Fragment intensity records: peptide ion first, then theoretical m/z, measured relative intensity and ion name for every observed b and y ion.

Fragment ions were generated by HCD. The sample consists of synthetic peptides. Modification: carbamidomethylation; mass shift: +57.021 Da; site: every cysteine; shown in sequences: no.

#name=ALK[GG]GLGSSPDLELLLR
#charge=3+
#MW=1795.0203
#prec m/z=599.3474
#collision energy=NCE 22
Peak m/z  RelativeIntensity  label
1282.664  2  b12+
1199.663  1  y11+
1153.621  1  b11+
1055.609  2  y9+
1040.537  7  b10+
968.578  31  y8+
871.525  8  y7+
828.457  33  b8+
811.462  3  b15++
806.457  23  y14++
756.498  9  y6+
754.920  2  b14++
741.425  10  b7+
698.378  7  b13++
685.388  8  y13++
656.877  2  y12++
654.393  3  b6+
643.414  24  y5+
641.836  10  b12++
600.335  6  y11++
597.372  9  b5+
577.314  6  b11++
571.824  1  y10++
528.308  14  y9++
520.772  8  b10++
514.371  20  y4+
484.792  100  y8++
427.266  9  b3+
414.732  7  b8++
401.287  12  y3+
378.753  4  y6++
288.203  10  y2+
185.128  5  b2+
175.119  4  y1+

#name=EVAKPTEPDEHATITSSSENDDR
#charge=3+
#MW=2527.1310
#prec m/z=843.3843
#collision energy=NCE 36
Peak m/z  RelativeIntensity  label
1773.752  5  y16+
1432.630  13  y13+
1295.571  65  y12+
1224.534  88  y11+
1123.486  44  y10+
1096.516  17  b10+
1050.951  27  y19++
1010.402  100  y9+
1005.469  5  b19++
967.473  6  b9+
909.354  50  y8+
887.380  34  y16++
822.322  22  y7+
755.393  6  b7+
735.290  18  y6+
716.819  13  y13++
703.333  8  b13++
652.810  5  b12++
648.258  9  y5+
617.291  15  b11++
519.216  21  y4+
428.250  5  b4+
405.173  9  y3+
300.155  11  b3+
290.146  87  y2+
229.118  50  b2+
175.119  62  y1+

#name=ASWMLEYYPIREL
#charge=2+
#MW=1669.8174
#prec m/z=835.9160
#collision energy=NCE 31
Peak m/z  RelativeIntensity  label
1512.755  4  y11+
1326.676  25  y10+
1195.636  65  y9+
1082.552  89  y8+
953.509  75  y7+
790.446  65  y6+
718.323  6  b6+
627.382  100  y5+
589.280  8  b5+
530.330  4  y4+
476.196  15  b4+
417.246  16  y3+
345.156  48  b3+
159.076  5  b2+
132.102  4  y1+

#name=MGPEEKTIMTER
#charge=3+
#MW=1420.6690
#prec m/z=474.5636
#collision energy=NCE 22
Peak m/z  RelativeIntensity  label
886.434  2  b8+
773.350  4  b7+
750.381  3  y6+
672.302  2  b6+
649.334  4  y5+
645.822  100  y11++
617.311  42  y10++
568.784  4  y9++
544.207  2  b5+
536.250  20  y4+
504.263  4  y8++
443.721  3  b8++
439.742  2  y7++
415.165  1  b4+
405.209  10  y3+
387.179  2  b7++
325.171  1  y5++
268.628  3  y4++
189.069  9  b2+
175.119  2  y1+

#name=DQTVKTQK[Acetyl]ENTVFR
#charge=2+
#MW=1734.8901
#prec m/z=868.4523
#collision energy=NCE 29
Peak m/z  RelativeIntensity  label
1492.812  6  y12+
1391.764  10  y11+
1292.696  53  y10+
1214.601  2  b10+
1164.601  100  y9+
1063.553  32  y8+
971.516  5  b8+
935.495  24  y7+
810.939  28  y13++
801.410  6  b7+
765.389  17  y6+
746.910  25  y12++
696.386  18  y11++
673.352  11  b6+
646.852  54  y10++
636.346  15  y5+
522.303  7  y4+
444.209  8  b4+
421.256  3  y3+
345.140  44  b3+
322.187  10  y2+
244.093  39  b2+
175.119  12  y1+

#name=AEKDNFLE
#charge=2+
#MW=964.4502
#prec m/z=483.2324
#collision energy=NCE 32
Peak m/z  RelativeIntensity  label
894.420  8  y7+
818.404  9  b7+
765.378  20  y6+
705.320  100  b6+
558.252  34  b5+
444.209  15  b4+
353.164  4  b6++
329.182  4  b3+
261.145  23  y2+
201.087  12  b2+
148.060  100  y1+

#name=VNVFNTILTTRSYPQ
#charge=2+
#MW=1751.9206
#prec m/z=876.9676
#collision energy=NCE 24
Peak m/z  RelativeIntensity  label
1539.817  2  y13+
1509.806  52  b13+
1440.748  11  y12+
1346.743  4  b12+
1293.680  13  y11+
1259.711  4  b11+
1179.637  10  y10+
1078.589  14  y9+
965.505  36  y8+
901.514  3  b8+
852.421  22  y7+
803.933  2  b14++
788.430  7  b7+
770.412  6  y13++
755.407  2  b13++
751.373  10  y6+
675.346  5  b6+
673.875  3  b12++
650.326  6  y5+
630.359  1  b11++
574.298  4  b5+
494.225  2  y4+
460.255  4  b4+
407.193  6  y3+
313.187  18  b3+
244.129  100  y2+
214.119  18  b2+
147.076  3  y1+

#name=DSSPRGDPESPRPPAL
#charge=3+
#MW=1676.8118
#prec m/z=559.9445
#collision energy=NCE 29
Peak m/z  RelativeIntensity  label
1028.428  4  b10+
963.526  7  y9+
941.396  25  b9+
812.353  7  b8+
781.900  7  y15++
773.866  80  b15++
738.384  44  y14++
737.430  71  y7+
715.301  57  b7+
694.868  31  y13++
650.398  100  y6+
641.295  24  b12++
600.274  4  b6+
482.267  10  y9++
471.202  13  b9++
406.680  11  b8++
397.245  17  y4+
369.219  10  y7++
325.703  27  y6++
290.098  4  b3+
203.066  17  b2+
132.102  66  y1+

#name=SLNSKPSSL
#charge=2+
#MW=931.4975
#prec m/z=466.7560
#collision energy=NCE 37
Peak m/z  RelativeIntensity  label
732.389  26  y7+
714.378  5  b7+
618.346  16  y6+
531.314  19  y5+
403.219  100  y4+
402.198  2  b4+
315.166  4  b3+
306.166  9  y3+
219.134  18  y2+
201.123  44  b2+
132.102  17  y1+

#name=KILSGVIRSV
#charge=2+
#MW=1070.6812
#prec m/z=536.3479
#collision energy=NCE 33
Peak m/z  RelativeIntensity  label
943.594  34  y9+
830.509  100  y8+
717.425  47  y7+
630.393  15  y6+
573.372  3  y5+
474.303  4  y4+
442.302  1  b4+
434.292  2  b8++
361.219  2  y3+
355.270  6  b3+
242.186  7  b2+
205.118  1  y2+
118.086  3  y1+

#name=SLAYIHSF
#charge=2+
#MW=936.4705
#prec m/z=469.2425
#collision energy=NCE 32
Peak m/z  RelativeIntensity  label
737.362  58  y6+
666.325  21  y5+
503.261  23  y4+
390.177  100  y3+
272.160  9  b3+
253.118  7  y2+
201.123  73  b2+
166.086  20  y1+

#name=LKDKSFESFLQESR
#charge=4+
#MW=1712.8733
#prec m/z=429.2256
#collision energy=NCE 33
Peak m/z  RelativeIntensity  label
1082.552  10  b9+
935.483  15  b8+
848.451  9  b7+
719.409  7  b6+
632.336  3  y5+
598.322  3  b10++
572.340  2  b5+
541.779  10  b9++
519.252  77  y4+
485.308  3  b4+
468.245  14  b8++
424.729  6  b7++
391.194  100  y3+
360.208  2  b6++
357.213  5  b3+
262.151  90  y2+
260.130  1  y4++
242.186  9  b2+
175.119  34  y1+

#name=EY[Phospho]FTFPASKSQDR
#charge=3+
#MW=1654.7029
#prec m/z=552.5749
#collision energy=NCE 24
Peak m/z  RelativeIntensity  label
888.453  5  y8+
791.401  3  y7+
768.264  2  b5+
763.837  4  y12++
720.363  7  y6+
642.323  27  y11++
633.331  3  y5+
621.196  1  b4+
568.788  22  y10++
520.148  1  b3+
518.265  33  y9++
505.237  10  y4+
444.730  100  y8++
396.204  5  y7++
373.080  4  b2+
360.685  4  y6++
317.169  2  y5++
175.119  3  y1+

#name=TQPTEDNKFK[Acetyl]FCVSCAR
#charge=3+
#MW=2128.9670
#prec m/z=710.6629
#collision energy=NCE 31
Peak m/z  RelativeIntensity  label
1458.698  2  y11+
1344.655  3  y10+
1216.560  16  y9+
1069.492  14  y8+
950.938  100  y15++
942.916  4  b15++
902.411  19  y14++
899.386  17  y7+
851.887  12  y13++
787.366  8  y12++
752.318  12  y6+
729.853  11  y11++
672.831  4  y10++
592.287  6  y5+
493.219  9  y4+
406.187  3  y3+
230.114  24  b2+
175.119  3  y1+